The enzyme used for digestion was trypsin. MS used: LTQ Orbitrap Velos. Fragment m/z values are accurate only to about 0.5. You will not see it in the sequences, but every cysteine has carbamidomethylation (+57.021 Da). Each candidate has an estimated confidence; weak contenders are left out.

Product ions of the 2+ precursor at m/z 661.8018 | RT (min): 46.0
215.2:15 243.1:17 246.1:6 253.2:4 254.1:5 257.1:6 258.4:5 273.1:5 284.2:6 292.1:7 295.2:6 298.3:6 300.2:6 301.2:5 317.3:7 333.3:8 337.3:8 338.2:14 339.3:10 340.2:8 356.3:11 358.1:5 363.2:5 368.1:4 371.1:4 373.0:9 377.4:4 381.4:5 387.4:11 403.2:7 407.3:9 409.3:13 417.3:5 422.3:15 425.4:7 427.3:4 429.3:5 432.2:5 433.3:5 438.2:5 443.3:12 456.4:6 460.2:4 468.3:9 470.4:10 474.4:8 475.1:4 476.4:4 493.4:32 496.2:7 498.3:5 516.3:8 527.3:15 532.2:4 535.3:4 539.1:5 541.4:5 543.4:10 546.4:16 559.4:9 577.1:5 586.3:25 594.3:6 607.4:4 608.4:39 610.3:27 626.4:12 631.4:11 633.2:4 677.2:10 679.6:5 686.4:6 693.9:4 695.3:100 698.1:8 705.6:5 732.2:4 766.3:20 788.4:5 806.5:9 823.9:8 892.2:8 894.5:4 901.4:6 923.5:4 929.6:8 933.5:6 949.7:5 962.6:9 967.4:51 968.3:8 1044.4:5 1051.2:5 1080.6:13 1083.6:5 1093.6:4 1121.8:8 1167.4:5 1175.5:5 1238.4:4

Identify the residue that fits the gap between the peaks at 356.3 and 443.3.
Gap 87.0: serine (S), residue mass 87.0.

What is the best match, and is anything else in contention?
  ELISNASDACDK: very strong

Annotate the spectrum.
- a2, 215.2
- b2, 243.1
- b3-18, 338.2
- b3, 356.3
- y3, 422.3
- b4-18, 425.4
- b4, 443.3
- y4, 493.4
- y5, 608.4
- b6-18, 610.3
- y6-18, 677.2
- y6, 695.3
- y7, 766.3
- b9, 901.4
- y9, 967.4
- y9 13C, 968.3
- y10, 1080.6

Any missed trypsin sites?
Zero.

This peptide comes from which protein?
Hsp90 family protein (CGC21_34810, A0A504XAA6), residues 392 to 403; it is shared, with other genes numbering 21.

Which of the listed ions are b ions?
b2, b3, b4 and b9.

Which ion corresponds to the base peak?
The peak at m/z 695.3 belongs to y6, i.e. the last 6 residues (SDACDK), charge 1+.